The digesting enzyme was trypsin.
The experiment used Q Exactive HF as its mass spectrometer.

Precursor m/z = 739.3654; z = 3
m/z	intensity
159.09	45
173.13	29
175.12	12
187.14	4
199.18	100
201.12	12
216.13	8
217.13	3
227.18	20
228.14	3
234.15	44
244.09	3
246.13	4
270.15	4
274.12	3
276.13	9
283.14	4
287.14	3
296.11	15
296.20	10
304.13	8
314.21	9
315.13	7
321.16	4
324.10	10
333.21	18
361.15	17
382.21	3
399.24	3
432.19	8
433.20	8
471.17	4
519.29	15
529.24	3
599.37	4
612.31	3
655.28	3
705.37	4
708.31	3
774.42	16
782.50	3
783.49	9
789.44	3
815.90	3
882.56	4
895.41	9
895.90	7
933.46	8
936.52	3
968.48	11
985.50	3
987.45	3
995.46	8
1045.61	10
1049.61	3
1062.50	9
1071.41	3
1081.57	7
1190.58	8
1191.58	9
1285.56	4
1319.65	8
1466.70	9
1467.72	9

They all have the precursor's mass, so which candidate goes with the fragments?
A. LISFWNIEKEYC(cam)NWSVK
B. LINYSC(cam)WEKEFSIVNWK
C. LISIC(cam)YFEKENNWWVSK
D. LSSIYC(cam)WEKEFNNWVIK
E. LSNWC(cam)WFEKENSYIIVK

C, LISIC(cam)YFEKENNWWVSK. Matched b and y ions by option: 5 for A, 2 for B, 13 for C, 1 for D and 1 for E.

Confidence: 99%
What each peak is: W immonium = 159.09, int IS-CO = 173.13, a2 = 199.18, int IS = 201.12, y2-H2O = 216.13, b2 = 227.18, y2 = 234.15, int EN = 244.09, int IC(cam)-CO = 246.13, int IC(cam) = 274.12, int C(cam)Y-CO = 296.11, b3-H2O = 296.20, b3 = 314.21, int C(cam)Y = 324.10, y3 = 333.21, int SIC(cam) = 361.15, int C(cam)YF = 471.17, y4 = 519.29, y5 = 705.37, y13++ = 895.41, y7 = 933.46, y15++ = 995.46, y8 = 1062.50, y9 = 1190.58, y9 13C = 1191.58, y10 = 1319.65, y11 = 1466.70, y11 13C = 1467.72